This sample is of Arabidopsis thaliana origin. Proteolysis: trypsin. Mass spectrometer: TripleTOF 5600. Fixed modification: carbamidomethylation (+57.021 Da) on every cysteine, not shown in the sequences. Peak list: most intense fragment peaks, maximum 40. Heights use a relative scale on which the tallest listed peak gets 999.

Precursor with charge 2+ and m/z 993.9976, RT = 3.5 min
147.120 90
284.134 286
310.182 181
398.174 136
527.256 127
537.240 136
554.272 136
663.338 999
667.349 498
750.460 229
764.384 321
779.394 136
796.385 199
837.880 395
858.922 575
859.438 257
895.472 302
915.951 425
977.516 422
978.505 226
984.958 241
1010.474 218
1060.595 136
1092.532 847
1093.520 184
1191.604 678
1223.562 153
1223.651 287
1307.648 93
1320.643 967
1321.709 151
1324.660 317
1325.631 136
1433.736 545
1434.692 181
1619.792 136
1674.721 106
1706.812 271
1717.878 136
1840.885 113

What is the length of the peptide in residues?
19 residues.

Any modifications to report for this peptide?
No reportable modification.

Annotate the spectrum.
310.182 y(2), 537.240 b(5)-NH3, 554.272 b(5), 663.338 y(6), 667.349 b(6), 764.384 y(7), 796.385 b(7), 858.922 y(16)++, 895.472 b(8), 915.951 y(17)++, 977.516 y(10), 1092.532 y(11), 1191.604 y(12), 1307.648 b(13)-NH3, 1320.643 y(13), 1324.660 b(13), 1433.736 y(14), 1619.792 y(15), 1840.885 b(18)

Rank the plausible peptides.
GVNPWIEVDGGVTPANAYK
Probability correct: 99%
Competing matches: -

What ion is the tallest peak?
m/z 663.338 is labelled y(6), which refers to the last 6 residues (PANAYK), charge 1+.

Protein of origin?
Ribulose-5-phosphate-3-epimerase, chloroplastic (RPE, Q9SAU2), residues 224 to 242; it is shared, with other genes numbering 1.

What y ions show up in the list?
y2, y6, y7, y10, y11, y12, y13, y14, y15, y16 and y17.